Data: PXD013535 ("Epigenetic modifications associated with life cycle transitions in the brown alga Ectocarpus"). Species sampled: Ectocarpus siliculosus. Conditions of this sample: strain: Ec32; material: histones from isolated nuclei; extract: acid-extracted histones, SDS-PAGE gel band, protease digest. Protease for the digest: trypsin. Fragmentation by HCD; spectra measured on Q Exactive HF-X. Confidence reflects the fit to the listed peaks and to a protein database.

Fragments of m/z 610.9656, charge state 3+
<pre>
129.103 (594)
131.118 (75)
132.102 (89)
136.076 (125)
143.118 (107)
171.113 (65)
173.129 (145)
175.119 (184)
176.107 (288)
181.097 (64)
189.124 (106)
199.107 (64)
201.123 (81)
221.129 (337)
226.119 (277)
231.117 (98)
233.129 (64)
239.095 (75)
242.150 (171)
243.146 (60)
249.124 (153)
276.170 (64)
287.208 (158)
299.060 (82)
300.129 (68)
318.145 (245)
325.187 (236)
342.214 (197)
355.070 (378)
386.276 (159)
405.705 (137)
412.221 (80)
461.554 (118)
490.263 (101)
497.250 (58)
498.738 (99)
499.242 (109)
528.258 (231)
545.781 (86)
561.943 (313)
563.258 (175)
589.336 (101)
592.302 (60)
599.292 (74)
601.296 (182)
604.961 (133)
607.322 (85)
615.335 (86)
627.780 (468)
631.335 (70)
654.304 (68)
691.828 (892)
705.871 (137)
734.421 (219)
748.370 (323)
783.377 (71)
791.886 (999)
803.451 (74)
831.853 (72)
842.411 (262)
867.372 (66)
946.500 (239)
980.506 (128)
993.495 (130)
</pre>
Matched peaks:
175.119 → y1 +R
654.304 → y6
405.705 → y7^2+ +R
498.738 → y9^2+ +AD
563.258 → y10^2+ +E
627.780 → y11^2+ +E
691.828 → y12^2+ +K
748.370 → y13^2+ +I
791.886 → y14^2+ +S
528.258 → y14^3+
842.411 → y15^2+ +T
561.943 → y15^3+
249.124 → b2 +FT
783.377 → y14-NH3^2+
318.145 → b3-H2O
221.129 → a2
604.961 → parent-H2O^3+
173.129 → int(SI-CO)
201.123 → int(SI)
499.242 → y9^2+ 13C
Likeliest peptide: FTSIKEEADRFSAACR
Estimated confidence: 0.99
PTMs: none
Chemical formula: C78H123N23O26S
Share of listed intensity explained: 48%
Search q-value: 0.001
From protein: Adhesin domain-containing protein (Esi_0024_0144, D8LJ91)
Taxon: Ectocarpus siliculosus
Residues the ladder does not order: A8-D9, F11-C15